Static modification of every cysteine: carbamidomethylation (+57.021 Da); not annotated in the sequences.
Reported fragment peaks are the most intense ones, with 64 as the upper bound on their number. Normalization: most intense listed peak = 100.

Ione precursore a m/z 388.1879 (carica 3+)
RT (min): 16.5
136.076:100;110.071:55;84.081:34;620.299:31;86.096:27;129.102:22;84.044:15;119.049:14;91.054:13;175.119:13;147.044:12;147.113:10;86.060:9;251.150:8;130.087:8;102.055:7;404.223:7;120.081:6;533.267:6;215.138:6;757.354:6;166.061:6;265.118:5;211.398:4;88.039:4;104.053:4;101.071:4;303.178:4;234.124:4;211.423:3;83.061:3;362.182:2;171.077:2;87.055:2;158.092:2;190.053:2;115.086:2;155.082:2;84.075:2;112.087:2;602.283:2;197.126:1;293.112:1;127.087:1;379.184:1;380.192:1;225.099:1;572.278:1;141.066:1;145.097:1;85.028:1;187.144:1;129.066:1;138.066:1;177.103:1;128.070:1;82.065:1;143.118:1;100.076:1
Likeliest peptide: YELHSETQR
P(correct): 0.99
Mods: none
Monoisotopic mass: 1161.5415 Da
Precursor error: +0.4 ppm
Explained intensity: 61%
Backbone bonds with an ion: 7 of 8
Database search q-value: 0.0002
From protein: Laminin subunit alpha-5 (LAMA5, O15230)
Protein positions: 1714-1722
Species: Homo sapiens
Observed mass: 1161.542 Da
Order not shown by the fragments: Y1-E2
Ion assignments:
136.076:100 = Y immonium;110.071:55 = H immonium;84.081:34 = unassigned;620.299:31 = y5+;86.096:27 = L/I immonium;129.102:22 = unassigned;84.044:15 = E-H2O immonium;119.049:14 = unassigned;91.054:13 = unassigned;175.119:13 = y1+;147.044:12 = unassigned;147.113:10 = unassigned;86.060:9 = unassigned;251.150:8 = int(LH);130.087:8 = unassigned;102.055:7 = E immonium;404.223:7 = y3+;120.081:6 = unassigned;533.267:6 = y4+;215.138:6 = unassigned;757.354:6 = y6+;166.061:6 = unassigned;265.118:5 = a2+;211.398:4 = unassigned;88.039:4 = unassigned;104.053:4 = unassigned;101.071:4 = Q immonium;303.178:4 = y2+;234.124:4 = unassigned;211.423:3 = unassigned;83.061:3 = unassigned;362.182:2 = int(ELH-H2O);171.077:2 = unassigned;87.055:2 = unassigned;158.092:2 = y1-NH3+;190.053:2 = unassigned;115.086:2 = unassigned;155.082:2 = unassigned;84.075:2 = unassigned;112.087:2 = R-NH3 immonium;602.283:2 = y5-H2O+;197.126:1 = unassigned;293.112:1 = b2+;127.087:1 = unassigned;379.184:1 = y6++;380.192:1 = int(ELH);225.099:1 = int(HS);572.278:1 = unassigned;141.066:1 = unassigned;145.097:1 = unassigned;85.028:1 = unassigned;187.144:1 = unassigned;129.066:1 = unassigned;138.066:1 = unassigned;177.103:1 = unassigned;128.070:1 = unassigned;82.065:1 = unassigned;143.118:1 = unassigned;100.076:1 = unassigned

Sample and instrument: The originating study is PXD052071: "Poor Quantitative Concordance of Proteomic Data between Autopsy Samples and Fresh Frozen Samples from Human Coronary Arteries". The sample derives from Homo sapiens. Experimental condition: material: left anterior descending coronary artery, proximal segment. The proteins had been digested by trypsin. The instrument in this experiment was Q Exactive HF; ions were fragmented by HCD.